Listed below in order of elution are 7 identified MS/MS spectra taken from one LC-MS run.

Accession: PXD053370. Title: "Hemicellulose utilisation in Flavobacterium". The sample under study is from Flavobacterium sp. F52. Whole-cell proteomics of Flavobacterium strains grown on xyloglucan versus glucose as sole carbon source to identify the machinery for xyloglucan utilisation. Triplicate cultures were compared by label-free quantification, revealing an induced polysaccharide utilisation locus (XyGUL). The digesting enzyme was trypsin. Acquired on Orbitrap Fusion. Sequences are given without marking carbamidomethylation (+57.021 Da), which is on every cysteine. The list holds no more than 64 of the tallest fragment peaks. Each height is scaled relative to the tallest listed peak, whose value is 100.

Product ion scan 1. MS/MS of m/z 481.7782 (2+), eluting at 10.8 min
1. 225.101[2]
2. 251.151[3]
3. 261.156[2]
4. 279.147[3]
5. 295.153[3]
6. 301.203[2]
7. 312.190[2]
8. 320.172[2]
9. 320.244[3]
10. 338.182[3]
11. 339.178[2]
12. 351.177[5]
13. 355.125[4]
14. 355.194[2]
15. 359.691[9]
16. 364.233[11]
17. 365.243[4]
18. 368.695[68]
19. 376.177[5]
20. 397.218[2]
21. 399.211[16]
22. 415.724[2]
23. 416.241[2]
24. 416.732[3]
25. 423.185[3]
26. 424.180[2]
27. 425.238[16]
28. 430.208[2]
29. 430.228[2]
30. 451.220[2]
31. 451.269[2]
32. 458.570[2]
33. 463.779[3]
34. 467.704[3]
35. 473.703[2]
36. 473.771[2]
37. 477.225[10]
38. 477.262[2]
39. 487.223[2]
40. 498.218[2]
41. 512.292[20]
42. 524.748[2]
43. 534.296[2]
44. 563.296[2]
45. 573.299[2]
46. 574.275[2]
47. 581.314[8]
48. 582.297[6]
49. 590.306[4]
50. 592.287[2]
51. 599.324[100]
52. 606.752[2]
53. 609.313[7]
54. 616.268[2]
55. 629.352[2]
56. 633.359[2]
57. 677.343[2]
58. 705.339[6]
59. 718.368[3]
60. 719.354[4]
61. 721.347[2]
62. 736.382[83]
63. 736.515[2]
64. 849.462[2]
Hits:
1. IIHSLSHR | high, 99%
Interpreted peaks: 599.324 [y5], 736.382 [y6], 368.695 [y6 2+], 512.292 [y4], 425.238 [y7 2+], 399.211 [y3], 364.233 [b3], 359.691 [y6-H2O 2+], 581.314 [y5-H2O], 582.297 [y5-NH3], 719.354 [y6-NH3], 338.182 [int(IHS)], 251.151 [int(IH)], 718.368 [y6-H2O], 295.153 [y2-NH3], 849.462 [y7], 320.172 [int(IHS-H2O)], 451.269 [b4]

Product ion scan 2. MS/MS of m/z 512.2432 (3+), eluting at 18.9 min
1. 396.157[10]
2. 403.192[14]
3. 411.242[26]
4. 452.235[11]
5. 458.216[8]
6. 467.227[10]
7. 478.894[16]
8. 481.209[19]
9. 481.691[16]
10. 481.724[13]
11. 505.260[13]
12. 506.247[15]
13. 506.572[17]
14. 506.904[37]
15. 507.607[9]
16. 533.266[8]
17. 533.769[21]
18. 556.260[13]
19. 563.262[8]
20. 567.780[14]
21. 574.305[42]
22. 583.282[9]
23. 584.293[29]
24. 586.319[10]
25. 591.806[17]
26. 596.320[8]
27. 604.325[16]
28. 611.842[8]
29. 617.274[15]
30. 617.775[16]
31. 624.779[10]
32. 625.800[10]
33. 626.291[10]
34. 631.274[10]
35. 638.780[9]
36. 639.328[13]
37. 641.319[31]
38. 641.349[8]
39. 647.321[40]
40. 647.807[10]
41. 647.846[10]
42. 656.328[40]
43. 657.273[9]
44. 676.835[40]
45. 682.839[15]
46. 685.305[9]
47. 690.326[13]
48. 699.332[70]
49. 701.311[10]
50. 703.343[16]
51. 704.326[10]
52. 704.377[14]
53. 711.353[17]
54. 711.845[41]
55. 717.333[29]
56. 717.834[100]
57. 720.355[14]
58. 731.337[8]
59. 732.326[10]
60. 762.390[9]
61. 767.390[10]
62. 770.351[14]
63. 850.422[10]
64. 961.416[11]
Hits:
1. HFRDEFEYHVR | high, 99%
Interpreted peaks: 699.332 [y10 2+], 574.305 [y4], 411.242 [y3], 481.209 [b7 2+], 506.572 [precursor-NH3 3+], 617.775 [y9-NH3 2+ iso1], 703.343 [y5], 506.247 [precursor-H2O 3+], 617.274 [y9-NH3 2+], 556.260 [b4], 481.724 [y7-NH3 2+], 690.326 [y10-H2O 2+], 961.416 [b7], 625.800 [y9 2+], 631.274 [b9 2+], 850.422 [y6], 685.305 [b5]

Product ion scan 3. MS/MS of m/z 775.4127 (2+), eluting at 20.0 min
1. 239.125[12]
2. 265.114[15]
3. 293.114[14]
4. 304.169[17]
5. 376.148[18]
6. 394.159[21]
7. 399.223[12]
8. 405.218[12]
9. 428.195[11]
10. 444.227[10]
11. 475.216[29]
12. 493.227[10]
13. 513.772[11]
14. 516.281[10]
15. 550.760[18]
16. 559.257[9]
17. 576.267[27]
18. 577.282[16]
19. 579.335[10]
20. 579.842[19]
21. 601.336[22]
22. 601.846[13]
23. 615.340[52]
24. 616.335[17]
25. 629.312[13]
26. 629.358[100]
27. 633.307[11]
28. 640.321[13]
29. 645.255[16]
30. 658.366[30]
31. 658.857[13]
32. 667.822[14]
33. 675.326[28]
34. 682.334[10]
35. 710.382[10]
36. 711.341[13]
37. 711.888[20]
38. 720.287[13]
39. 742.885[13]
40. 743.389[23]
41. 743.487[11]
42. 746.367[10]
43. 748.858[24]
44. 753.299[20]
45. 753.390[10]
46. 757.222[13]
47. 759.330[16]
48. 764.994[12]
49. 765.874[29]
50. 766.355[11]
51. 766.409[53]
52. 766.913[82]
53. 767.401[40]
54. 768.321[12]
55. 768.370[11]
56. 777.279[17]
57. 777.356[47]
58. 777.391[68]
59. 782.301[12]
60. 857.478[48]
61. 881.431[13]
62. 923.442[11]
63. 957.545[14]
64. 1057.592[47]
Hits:
1. EYTVTVNKPITER | fairly high, 90%
Interpreted peaks: 629.358 [y11 2+], 766.913 [precursor-H2O 2+ iso1], 766.409 [precursor-H2O 2+], 615.340 [y5], 857.478 [y7], 1057.592 [y9], 475.216 [b4-H2O], 675.326 [b6-H2O], 576.267 [b5-H2O], 394.159 [b3], 376.148 [b3-H2O], 265.114 [a2], 293.114 [b2], 493.227 [b4]

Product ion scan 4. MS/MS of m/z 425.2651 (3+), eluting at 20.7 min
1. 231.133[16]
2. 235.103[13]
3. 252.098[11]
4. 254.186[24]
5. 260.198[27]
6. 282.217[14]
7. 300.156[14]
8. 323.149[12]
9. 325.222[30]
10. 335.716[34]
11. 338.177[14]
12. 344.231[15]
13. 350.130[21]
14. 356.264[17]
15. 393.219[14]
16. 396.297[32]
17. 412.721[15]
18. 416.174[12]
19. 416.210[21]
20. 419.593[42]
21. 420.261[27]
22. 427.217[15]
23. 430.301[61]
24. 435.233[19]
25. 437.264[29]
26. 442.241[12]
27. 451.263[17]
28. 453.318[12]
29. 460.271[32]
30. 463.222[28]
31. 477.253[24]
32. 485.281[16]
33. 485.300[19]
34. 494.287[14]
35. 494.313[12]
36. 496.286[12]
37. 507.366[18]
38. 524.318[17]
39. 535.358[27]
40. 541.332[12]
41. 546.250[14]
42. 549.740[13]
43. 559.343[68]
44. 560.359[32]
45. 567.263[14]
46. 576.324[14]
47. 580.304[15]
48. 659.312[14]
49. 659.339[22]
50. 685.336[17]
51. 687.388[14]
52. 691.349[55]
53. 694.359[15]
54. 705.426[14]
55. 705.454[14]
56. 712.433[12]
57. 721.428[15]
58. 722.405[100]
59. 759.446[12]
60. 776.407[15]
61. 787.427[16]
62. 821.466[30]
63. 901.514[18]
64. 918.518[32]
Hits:
1. KVKPVYEGILK | high, 99%
Interpreted peaks: 722.405 [y6], 559.343 [y5], 430.301 [y4], 419.593 [precursor-NH3 3+], 918.518 [y8], 325.222 [int(VKP)], 821.466 [y7], 260.198 [y2], 535.358 [b5-NH3], 659.339 [int(PVYEGI)], 901.514 [b8], 356.264 [b3], 451.263 [b8 2+], 300.156 [int(EGI)], 541.332 [y5-H2O], 453.318 [b4]

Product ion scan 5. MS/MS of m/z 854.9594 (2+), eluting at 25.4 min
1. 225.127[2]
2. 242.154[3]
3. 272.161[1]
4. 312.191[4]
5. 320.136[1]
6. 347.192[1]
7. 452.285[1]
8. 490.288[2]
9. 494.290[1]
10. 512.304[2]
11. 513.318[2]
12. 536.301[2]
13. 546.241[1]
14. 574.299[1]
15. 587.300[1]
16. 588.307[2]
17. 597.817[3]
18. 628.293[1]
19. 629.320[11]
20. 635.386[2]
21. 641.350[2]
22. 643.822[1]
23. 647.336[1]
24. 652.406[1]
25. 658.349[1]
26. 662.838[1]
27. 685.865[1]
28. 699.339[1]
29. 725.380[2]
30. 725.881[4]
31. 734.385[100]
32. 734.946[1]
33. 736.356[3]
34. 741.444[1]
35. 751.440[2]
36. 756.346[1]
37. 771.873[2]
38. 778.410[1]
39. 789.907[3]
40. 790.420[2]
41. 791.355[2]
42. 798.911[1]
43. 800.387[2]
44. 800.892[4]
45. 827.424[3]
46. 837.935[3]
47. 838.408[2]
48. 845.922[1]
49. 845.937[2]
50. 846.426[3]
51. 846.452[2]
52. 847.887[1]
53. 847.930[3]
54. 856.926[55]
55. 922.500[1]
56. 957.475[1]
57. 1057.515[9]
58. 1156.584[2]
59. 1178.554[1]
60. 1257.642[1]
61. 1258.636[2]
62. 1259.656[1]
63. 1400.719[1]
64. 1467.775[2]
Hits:
1. LQPITVTEHAETLEK | high, 99%
Interpreted peaks: 734.385 [y13 2+], 629.320 [y11 2+], 1057.515 [y9], 312.191 [int(PIT)], 725.881 [y13-NH3 2+], 827.424 [y7], 789.907 [y14-NH3 2+], 242.154 [b2], 846.452 [precursor-NH3 2+], 225.127 [b2-NH3], 641.350 [int(PITVTE)], 725.380 [y13-H2O 2+], 635.386 [b6-NH3], 536.301 [b5-NH3], 1467.775 [y13], 490.288 [y4], 1156.584 [y10], 652.406 [b6], 452.285 [b4], 685.865 [y12 2+], 1257.642 [y11]

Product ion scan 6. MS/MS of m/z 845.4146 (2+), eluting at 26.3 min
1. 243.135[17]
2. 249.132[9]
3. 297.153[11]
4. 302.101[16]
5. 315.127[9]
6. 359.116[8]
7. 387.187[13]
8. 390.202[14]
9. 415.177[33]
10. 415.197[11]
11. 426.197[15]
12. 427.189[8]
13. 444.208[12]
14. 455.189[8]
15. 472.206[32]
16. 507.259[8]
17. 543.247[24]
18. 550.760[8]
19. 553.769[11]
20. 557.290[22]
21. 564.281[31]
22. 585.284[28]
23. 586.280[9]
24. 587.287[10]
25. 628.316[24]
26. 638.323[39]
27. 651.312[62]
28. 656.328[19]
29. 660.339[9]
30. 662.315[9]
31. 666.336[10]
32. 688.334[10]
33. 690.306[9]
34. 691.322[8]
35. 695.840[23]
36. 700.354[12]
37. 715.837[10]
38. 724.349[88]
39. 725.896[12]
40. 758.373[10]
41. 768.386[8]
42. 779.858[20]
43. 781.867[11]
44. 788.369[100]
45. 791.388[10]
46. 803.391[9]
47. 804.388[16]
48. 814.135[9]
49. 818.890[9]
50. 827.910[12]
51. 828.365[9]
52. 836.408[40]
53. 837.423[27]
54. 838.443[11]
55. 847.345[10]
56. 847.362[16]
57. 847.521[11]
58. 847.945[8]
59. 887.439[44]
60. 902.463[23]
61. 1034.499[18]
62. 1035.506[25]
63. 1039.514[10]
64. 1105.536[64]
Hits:
1. IEGDGIAFVHSGGTMAK | high, 99%
Interpreted peaks: 788.369 [y8], 724.349 [y15 2+], 1105.536 [y11], 651.312 [y7], 887.439 [y9], 836.408 [precursor-H2O 2+], 638.323 [y13 2+], 415.177 [b4], 472.206 [b5], 564.281 [y6], 585.284 [b6], 695.840 [y14 2+], 902.463 [b9], 557.290 [a6], 779.858 [y16-H2O 2+], 656.328 [b7], 1034.499 [y10], 243.135 [b2], 387.187 [a4], 444.208 [a5], 1039.514 [b10], 715.837 [y15-NH3 2+], 803.391 [b8], 662.315 [b14-H2O 2+], 359.116 [int(EGDG)], 507.259 [y5]

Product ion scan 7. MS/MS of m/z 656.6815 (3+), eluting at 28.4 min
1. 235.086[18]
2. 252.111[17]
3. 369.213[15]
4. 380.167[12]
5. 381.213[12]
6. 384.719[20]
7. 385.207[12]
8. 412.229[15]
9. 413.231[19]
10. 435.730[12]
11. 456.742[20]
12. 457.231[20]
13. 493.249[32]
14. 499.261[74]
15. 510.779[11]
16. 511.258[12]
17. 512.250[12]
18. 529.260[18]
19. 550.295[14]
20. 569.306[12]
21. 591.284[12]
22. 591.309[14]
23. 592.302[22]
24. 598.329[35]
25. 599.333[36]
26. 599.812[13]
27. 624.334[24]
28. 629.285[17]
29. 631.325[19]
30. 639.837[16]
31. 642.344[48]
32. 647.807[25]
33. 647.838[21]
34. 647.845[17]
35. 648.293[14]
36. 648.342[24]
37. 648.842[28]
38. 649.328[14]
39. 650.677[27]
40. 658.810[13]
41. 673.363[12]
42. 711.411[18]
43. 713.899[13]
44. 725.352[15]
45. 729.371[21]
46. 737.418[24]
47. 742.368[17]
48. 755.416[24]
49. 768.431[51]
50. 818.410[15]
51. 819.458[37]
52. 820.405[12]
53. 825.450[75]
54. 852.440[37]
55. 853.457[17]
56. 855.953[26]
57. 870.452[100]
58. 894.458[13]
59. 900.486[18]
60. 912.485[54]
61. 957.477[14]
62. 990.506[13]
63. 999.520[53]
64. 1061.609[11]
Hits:
1. EKGVDLIDVSSGGLVSHQK | high, 99%
Interpreted peaks: 870.452 [b8], 825.450 [y8], 499.261 [y4], 912.485 [y9], 999.520 [y10], 768.431 [y7], 642.344 [b6], 852.440 [b8-H2O], 598.329 [y5], 650.677 [precursor-H2O 3+], 855.953 [y17 2+], 624.334 [b6-H2O], 755.416 [b7], 737.418 [b7-H2O], 457.231 [int(DLID)], 384.719 [y7 2+], 456.742 [y9 2+], 413.231 [y8 2+], 711.411 [y6], 529.260 [b5], 369.213 [b7-H2O 2+], 412.229 [y3], 385.207 [int(GVDL)], 435.730 [b8 2+]
Probable second peptide in the scan: NHQIPVEIFSK (2+), giving 380.167 [b3], 381.213 [y3], 493.249 [b4], 818.410 [b7], 819.458 [y7]